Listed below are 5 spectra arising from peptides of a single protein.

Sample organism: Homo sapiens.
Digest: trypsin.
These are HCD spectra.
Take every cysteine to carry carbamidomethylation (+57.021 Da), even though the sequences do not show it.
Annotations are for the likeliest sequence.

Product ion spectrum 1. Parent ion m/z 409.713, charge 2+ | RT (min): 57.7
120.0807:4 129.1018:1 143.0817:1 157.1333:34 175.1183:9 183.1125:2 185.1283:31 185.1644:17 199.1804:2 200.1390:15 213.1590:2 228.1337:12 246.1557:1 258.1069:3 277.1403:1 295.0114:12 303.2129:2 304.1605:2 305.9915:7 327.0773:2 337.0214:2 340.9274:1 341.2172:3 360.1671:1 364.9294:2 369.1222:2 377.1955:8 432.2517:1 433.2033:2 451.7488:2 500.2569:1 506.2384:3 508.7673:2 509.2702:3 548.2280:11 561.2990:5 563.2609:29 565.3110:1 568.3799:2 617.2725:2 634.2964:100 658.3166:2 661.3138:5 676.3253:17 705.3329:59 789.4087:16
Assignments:
y1 175.1183
y2 246.1557
y3 377.1955
y4 506.2384
y5 563.2609
y6 634.2964
y7 705.3329
b2 185.1283
y3-NH3 360.1671
y6-NH3 617.2725
a2 157.1333
internal AA 143.0817
internal AGE 258.1069
Putative IDs:
1. IAAGEMAR (firm)

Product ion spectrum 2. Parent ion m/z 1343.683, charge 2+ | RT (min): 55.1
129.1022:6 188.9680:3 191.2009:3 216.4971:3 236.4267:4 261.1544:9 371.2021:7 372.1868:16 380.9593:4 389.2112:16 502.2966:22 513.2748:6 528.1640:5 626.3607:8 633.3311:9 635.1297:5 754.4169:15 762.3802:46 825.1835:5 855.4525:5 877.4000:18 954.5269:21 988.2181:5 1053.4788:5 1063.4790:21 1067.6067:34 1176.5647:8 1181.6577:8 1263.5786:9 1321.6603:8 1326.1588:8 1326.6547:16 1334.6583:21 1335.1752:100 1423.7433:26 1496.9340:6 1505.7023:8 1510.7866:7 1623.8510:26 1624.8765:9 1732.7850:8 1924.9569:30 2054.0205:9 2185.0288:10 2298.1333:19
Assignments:
y2 261.1544
y3 389.2112
y4 502.2966
y5 633.3311
y6 762.3802
y7 877.4000
y8 1063.4790
y9 1176.5647
y10 1263.5786
y12 1505.7023
y14 1732.7850
b4 513.2748
b5 626.3607
b6 754.4169
b7 855.4525
b8 954.5269
b9 1067.6067
b10 1181.6577
b12 1423.7433
b13 1510.7866
b14 1623.8510
b16 1924.9569
b17 2054.0205
b18 2185.0288
b19 2298.1333
y1-H2O 129.1022
y3-H2O 371.2021
y3-NH3 372.1868
parent-H2O²⁺ 1334.6583
parent-NH3²⁺ 1335.1752
Putative IDs:
1. REVQLQTVINNQSLWDEMLQNK (firm)

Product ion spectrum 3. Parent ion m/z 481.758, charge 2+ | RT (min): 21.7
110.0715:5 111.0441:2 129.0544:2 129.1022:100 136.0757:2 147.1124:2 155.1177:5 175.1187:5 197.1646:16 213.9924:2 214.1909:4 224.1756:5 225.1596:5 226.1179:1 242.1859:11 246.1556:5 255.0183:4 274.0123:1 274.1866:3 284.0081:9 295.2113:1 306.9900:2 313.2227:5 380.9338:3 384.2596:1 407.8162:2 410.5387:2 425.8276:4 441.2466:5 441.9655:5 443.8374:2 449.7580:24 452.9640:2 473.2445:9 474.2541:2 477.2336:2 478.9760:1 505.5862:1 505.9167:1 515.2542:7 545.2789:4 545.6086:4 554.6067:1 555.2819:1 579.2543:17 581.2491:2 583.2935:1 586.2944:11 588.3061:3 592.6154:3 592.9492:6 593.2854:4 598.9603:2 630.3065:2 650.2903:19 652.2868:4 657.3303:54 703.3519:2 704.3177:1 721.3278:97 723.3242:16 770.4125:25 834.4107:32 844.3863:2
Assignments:
y1 175.1187
y2 246.1556
y5 579.2543
y6 650.2903
y7 721.3278
y8 834.4107
b2 242.1859
b3 313.2227
b4 384.2596
y5-CH4SO 515.2542
y6-CH4SO 586.2944
y7-CH4SO 657.3303
y8-CH4SO 770.4125
b2-H2O 224.1756
b2-NH3 225.1596
b3-H2O 295.2113
a2 214.1909
parent-CH4SO²⁺ 449.7580
parent-NH3²⁺ 473.2445
Putative IDs:
1. KIAAGEM(ox)AR (firm)

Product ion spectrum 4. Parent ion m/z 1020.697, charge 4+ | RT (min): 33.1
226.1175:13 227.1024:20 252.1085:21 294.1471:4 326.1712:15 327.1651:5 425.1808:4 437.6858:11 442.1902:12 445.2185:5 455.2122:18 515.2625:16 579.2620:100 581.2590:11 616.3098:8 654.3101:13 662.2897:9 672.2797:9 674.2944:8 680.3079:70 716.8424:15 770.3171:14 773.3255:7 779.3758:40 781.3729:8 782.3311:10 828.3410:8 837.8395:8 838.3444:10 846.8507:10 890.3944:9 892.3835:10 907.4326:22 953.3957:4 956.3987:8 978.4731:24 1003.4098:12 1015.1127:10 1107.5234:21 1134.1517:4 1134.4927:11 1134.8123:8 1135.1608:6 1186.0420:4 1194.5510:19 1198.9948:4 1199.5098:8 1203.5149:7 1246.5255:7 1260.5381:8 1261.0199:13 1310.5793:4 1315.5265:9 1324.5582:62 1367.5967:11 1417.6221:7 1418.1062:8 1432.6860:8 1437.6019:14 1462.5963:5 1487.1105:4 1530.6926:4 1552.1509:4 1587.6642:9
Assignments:
y2 294.1471
y3 425.1808
y5 579.2620
y6 680.3079
y7 779.3758
y8 907.4326
y9 978.4731
y10 1107.5234
y13 1432.6860
y13²⁺ 716.8424
y21²⁺ 1194.5510
y25²⁺ 1417.6221
b2 252.1085
b6 662.2897
b8 892.3835
b11 1246.5255
b12²⁺ 674.2944
b13 1462.5963
b14²⁺ 782.3311
b15²⁺ 846.8507
b22²⁺ 1260.5381
b23²⁺ 1324.5582
b25²⁺ 1437.6019
b26²⁺ 1487.1105
b30³⁺ 1134.1517
y5-CH4SO 515.2625
y6-CH4SO 616.3098
y8-NH3 890.3944
y8-H2O²⁺ 445.2185
y21-NH3²⁺ 1186.0420
b7-H2O 773.3255
b8-H2O²⁺ 437.6858
b9-H2O 1003.4098
b15-H2O²⁺ 837.8395
b15-NH3²⁺ 838.3444
b23-H2O²⁺ 1315.5265
internal PQ 226.1175
internal EP 227.1024
internal PEV 326.1712
internal PQT 327.1651
internal PQTD 442.1902
internal PEVE 455.2122
internal PEVEAQ 654.3101
internal PQTDTE 672.2797
b30³⁺ 13C 1134.4927
Putative IDs:
1. HNPPSEETEPQTDTEPNERSEDQPEVEAQVTPGMM(ox)K (good)
2. HNPPSEETEPQTDTEPNERSEDQPEVEAQVTPGM(ox)MK (speculative)
The site of the modification is ambiguous.

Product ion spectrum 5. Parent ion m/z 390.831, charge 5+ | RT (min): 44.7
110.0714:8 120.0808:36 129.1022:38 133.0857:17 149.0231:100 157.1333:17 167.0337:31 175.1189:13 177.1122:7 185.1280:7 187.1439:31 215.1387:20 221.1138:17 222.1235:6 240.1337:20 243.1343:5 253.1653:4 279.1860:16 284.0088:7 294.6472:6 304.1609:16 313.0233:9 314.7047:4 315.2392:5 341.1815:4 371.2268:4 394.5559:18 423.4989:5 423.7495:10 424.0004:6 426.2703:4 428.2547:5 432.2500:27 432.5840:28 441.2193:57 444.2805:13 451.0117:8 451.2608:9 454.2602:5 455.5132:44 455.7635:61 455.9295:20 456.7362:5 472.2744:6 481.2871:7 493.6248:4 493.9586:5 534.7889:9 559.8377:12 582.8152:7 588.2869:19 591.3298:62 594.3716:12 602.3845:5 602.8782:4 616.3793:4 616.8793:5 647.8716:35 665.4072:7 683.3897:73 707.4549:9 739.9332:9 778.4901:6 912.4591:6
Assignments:
y1 175.1189
y2 304.1609
y3 441.2193
y3²⁺ 221.1138
y4 588.2869
y4²⁺ 294.6472
y7 912.4591
y7²⁺ 456.7362
y8²⁺ 534.7889
y9²⁺ 591.3298
y9³⁺ 394.5559
y10²⁺ 647.8716
y10³⁺ 432.2500
y11²⁺ 683.3897
y11³⁺ 455.9295
y12²⁺ 739.9332
y12³⁺ 493.6248
b2 243.1343
b3 371.2268
b4 472.2744
y9-NH3²⁺ 582.8152
b3-H2O²⁺ 177.1122
b4-H2O 454.2602
b11-H2O²⁺ 616.3793
a2 215.1387
a4 444.2805
internal LA-CO 157.1333
internal LA 185.1280
internal LRPN 481.2871
immonium H 110.0714
immonium F 120.0808
y10³⁺ 13C 432.5840
y12³⁺ 13C 493.9586
b11-H2O²⁺ 13C 616.8793
Putative IDs:
1. LEKTLALLRPNLFHER (firm)

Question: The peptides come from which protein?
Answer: Thioredoxin domain-containing protein 3 (NME8, Q8N427).

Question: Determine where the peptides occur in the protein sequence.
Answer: REVQLQTVINNQSLWDEMLQNK (6-27), KIAAGEMAR (119-127), IAAGEMAR (120-127), HNPPSEETEPQTDTEPNERSEDQPEVEAQVTPGMMK (233-268), LEKTLALLRPNLFHER (315-330).

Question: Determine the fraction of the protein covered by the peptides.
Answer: 14% of the sequence (83 out of 588 residues).